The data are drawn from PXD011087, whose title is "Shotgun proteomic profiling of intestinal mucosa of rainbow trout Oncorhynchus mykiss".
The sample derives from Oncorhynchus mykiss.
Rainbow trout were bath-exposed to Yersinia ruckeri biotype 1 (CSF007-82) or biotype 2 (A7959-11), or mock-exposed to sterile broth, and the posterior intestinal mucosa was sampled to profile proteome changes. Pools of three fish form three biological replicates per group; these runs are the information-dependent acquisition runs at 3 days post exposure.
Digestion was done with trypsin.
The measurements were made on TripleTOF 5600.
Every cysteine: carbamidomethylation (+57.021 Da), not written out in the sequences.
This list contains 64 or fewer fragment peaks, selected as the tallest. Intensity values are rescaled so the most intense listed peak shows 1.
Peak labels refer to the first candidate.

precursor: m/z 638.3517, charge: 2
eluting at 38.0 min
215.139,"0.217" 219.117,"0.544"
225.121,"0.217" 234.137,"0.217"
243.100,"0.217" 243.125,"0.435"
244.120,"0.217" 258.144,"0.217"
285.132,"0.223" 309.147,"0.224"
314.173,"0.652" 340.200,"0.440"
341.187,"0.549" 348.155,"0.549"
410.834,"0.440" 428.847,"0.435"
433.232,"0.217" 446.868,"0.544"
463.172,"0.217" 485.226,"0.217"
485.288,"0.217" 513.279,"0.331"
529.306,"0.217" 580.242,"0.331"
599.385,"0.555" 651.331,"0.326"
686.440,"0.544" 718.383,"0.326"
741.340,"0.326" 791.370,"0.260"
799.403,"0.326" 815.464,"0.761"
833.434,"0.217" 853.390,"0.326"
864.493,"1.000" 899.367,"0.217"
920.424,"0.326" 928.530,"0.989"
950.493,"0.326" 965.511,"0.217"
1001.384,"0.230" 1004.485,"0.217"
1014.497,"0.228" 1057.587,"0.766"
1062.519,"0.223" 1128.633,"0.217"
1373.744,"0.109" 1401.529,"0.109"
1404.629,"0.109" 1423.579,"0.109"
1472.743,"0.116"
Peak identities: b2 at 219.117, AEL internal at 314.173, PNK internal at 340.200, b3 at 348.155, y9^2 at 529.306, y5 at 599.385, y7 at 815.464, y8 at 928.530, y9 at 1057.587, y10 at 1128.633
Peptide candidates:
1. FAELESPNKLK (prob. 0.99)
Chemical formula: C58H94N14O18
Calculated mass: 1274.6871 Da
Mass error: +1.4 ppm
Neutral mass: 1274.689 Da